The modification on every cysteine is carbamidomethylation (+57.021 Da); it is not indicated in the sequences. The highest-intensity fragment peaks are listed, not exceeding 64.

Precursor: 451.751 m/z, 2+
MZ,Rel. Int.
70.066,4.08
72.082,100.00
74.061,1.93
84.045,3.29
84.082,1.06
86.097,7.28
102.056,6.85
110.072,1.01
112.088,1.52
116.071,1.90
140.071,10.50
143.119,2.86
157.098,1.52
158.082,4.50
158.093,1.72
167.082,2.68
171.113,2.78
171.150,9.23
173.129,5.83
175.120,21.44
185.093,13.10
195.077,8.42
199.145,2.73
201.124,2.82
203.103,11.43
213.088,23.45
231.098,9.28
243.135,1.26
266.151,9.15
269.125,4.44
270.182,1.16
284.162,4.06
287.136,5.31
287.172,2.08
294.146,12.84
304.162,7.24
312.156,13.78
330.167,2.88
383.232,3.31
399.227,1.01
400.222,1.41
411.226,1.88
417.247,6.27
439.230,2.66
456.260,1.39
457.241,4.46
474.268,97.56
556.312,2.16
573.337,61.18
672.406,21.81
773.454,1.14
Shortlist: {"ETVVGLER": "almost certain, 99%"}
Formula: C38H67N11O14 | Calculated monoisotopic mass: 901.4869 Da | Share of listed intensity explained: 84% | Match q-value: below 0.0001 | From protein: End binding 1 protein (FUG_LOCUS103818, A0A1B0P444) | Position in protein: 172-179 | Taxon: Gibberella zeae | Measured neutral mass: 901.487 Da
Fragment ions:
- imm V, 72.08
- imm T, 74.06
- imm E-H2O, 84.05
- imm L/I, 86.10
- a1, 102.06
- imm R-NH3, 112.09
- int(GL-CO), 143.12
- int(VG), 157.10
- y1-NH3, 158.09
- int(GL), 171.11
- int(VV-CO), 171.15
- int(TV-CO), 173.13
- y1, 175.12
- int(VV), 199.15
- int(TV), 201.12
- a2, 203.10
- b2-H2O, 213.09
- b2, 231.10
- int(LE), 243.14
- int(VGL), 270.18
- y2-NH3, 287.14
- y5 2+, 287.17
- y2, 304.16
- b3-H2O, 312.16
- b3, 330.17
- int(VGLE), 399.23
- y3-NH3, 400.22
- b4-H2O, 411.23
- y3, 417.25
- y4-H2O, 456.26
- y4-NH3, 457.24
- y4, 474.27
- y5-NH3, 556.31
- y5, 573.34
- y6, 672.41
- y7, 773.45

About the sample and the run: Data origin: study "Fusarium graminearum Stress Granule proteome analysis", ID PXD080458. The sample was prepared from Fusarium graminearum. Conditions of this sample: extract: stress granule-enriched fraction. Proteins were subjected to digestion with trypsin. What were the spectra measured on? Q Exactive.